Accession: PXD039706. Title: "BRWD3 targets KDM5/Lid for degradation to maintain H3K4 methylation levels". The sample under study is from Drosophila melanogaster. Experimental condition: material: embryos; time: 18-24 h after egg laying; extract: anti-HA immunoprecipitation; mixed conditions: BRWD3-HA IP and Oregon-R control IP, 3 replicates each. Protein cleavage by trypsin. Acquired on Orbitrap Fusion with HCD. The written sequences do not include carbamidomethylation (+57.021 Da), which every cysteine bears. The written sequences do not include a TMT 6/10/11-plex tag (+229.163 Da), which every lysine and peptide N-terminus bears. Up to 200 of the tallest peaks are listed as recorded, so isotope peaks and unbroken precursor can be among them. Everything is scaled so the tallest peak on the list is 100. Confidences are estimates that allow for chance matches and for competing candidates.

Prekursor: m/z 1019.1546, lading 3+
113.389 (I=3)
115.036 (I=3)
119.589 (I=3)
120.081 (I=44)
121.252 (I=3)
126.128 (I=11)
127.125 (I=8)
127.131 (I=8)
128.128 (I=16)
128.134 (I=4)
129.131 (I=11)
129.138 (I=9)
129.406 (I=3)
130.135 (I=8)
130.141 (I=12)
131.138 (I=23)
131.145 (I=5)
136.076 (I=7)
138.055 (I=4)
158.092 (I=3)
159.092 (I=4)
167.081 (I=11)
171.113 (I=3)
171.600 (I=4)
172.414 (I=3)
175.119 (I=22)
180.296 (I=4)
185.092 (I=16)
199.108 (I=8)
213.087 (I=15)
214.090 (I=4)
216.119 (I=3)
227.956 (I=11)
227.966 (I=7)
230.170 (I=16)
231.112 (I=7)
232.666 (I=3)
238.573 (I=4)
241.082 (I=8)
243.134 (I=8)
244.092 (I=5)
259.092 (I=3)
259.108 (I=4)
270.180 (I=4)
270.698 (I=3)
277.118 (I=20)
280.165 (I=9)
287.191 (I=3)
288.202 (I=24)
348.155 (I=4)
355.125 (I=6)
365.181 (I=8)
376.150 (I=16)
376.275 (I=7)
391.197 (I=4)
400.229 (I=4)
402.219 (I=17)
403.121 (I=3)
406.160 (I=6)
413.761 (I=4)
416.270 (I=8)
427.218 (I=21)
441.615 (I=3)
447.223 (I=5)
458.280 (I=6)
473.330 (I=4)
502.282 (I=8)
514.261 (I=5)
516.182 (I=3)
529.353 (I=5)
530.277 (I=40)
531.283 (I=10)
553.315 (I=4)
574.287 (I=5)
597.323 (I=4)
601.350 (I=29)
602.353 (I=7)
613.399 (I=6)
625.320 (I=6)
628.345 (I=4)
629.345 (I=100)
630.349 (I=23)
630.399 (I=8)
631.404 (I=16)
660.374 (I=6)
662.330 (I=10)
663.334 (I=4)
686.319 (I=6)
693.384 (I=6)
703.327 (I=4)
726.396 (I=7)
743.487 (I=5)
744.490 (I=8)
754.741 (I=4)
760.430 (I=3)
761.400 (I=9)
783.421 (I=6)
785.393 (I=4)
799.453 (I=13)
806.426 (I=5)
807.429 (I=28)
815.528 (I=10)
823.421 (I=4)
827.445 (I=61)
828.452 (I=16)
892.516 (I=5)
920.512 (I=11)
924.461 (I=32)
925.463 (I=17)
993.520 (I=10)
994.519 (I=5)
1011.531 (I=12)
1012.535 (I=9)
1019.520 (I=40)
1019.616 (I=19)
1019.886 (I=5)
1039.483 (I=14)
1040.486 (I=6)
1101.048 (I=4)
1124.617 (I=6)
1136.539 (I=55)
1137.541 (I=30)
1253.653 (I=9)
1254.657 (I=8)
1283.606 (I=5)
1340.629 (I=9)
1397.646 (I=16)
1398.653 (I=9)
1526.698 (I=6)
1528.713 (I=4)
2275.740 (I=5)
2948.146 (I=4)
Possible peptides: {"GDQVPTPSIEFEEGGFPDYVMNEIR": "confident, 99%"}
Error: -2.1 ppm; Bond coverage: 20 of 24; Protein: RNA helicase (DmRH5, Q8MZI3); Protein's organism: Drosophila melanogaster; Residues whose order the peaks leave open: P7-S8, F11-E12, M21-E23
Labelled peaks:
* 175.119 = y(1)
* 288.202 = y(2)
* 662.330 = y(5)
* 761.400 = y(6)
* 924.461 = y(7)
* 1039.483 = y(8)
* 1136.539 = y(9)
* 1283.606 = y(10)
* 1340.629 = y(11)
* 1397.646 = y(12)
* 1526.698 = y(13)
* 287.191 = b(1)
* 402.219 = b(2)
* 530.277 = b(3)
* 629.345 = b(4)
* 726.396 = b(5)
* 827.445 = b(6)
* 1011.531 = b(8)
* 1124.617 = b(9)
* 1253.653 = b(10)
* 158.092 = y(1)-NH3
* 514.261 = y(4)-NH3
* 993.520 = b(8)-H2O
* 502.282 = a(3)
* 601.350 = a(4)
* 799.453 = a(6)
* 167.081 = internal PS-H2O
* 171.113 = internal PT-CO
* 185.092 = internal PS
* 199.108 = internal PT
* 213.087 = internal PD
* 241.082 = internal EE-H2O
* 243.134 = internal IE
* 244.092 = internal DQ
* 259.092 = internal EE
* 259.108 = internal EF-H2O
* 277.118 = internal EF
* 376.150 = internal PDY
* 406.160 = internal EFE
* 427.218 = internal PSIE
* 574.287 = internal PSIEF
* 625.320 = internal PTPSIE
* 703.327 = internal PSIEFE
* 120.081 = imm(F)
* 136.076 = imm(Y)
* 230.170 = tag ion
* 126.128 = reporter
* 127.125 = reporter
* 127.131 = reporter
* 128.128 = reporter
* 128.134 = reporter
* 129.131 = reporter
* 129.138 = reporter
* 130.135 = reporter
* 130.141 = reporter
* 131.138 = reporter
* 131.145 = reporter
* 214.090 = internal PD M+1
* 531.283 = b(3) M+1
* 602.353 = a(4) M+1
* 630.349 = b(4) M+1
* 663.334 = y(5) M+1
* 828.452 = b(6) M+1
* 925.463 = y(7) M+1
* 994.519 = b(8)-H2O M+1
* 1012.535 = b(8) M+1
* 1040.486 = y(8) M+1
* 1137.541 = y(9) M+1
* 1254.657 = b(10) M+1
* 1398.653 = y(12) M+1